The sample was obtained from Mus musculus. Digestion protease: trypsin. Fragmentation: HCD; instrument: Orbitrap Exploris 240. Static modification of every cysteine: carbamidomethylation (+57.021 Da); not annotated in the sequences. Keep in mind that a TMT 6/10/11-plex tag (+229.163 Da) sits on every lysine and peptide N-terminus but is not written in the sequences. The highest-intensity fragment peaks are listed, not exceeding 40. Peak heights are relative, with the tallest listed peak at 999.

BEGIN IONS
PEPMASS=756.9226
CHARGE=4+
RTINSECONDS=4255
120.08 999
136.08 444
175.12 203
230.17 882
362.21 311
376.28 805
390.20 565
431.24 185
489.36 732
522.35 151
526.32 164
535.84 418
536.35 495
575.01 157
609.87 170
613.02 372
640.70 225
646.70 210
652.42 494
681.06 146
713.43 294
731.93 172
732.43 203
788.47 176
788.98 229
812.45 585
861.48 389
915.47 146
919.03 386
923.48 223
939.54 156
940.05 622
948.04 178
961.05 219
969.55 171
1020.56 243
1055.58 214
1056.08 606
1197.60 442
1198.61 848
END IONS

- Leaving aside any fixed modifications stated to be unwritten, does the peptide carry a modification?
  No reportable modification.

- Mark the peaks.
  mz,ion
376.28,y_1
489.36,y_2
652.42,y_3
812.45,y_4
861.48,b_5
431.24,b_5^2
609.87,b_6^2
731.93,b_8^2
788.47,b_9^2
575.01,b_10^3
919.03,b_11^2
613.02,b_11^3
969.55,b_12^2
646.70,b_12^3
923.48,y_5-NH3
120.08,F immonium
136.08,Y immonium
230.17,whole tag
732.43,b_8^2 iso1
788.98,b_9^2 iso1

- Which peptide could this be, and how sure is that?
  RFNVDKPFIFNTFQCYLK
Match probability: 0.99

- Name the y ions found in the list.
  y1, y2, y3 and y4.

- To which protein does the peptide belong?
  Proline dehydrogenase 1, mitochondrial (Prodh, Q9WU79), residues 399 to 416.

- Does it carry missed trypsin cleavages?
  Missed cleavage count: 1; located after R1.

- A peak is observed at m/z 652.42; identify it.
  You are looking at y_3 at m/z 652.42, which corresponds to the last 3 residues (YLK), charge 1+.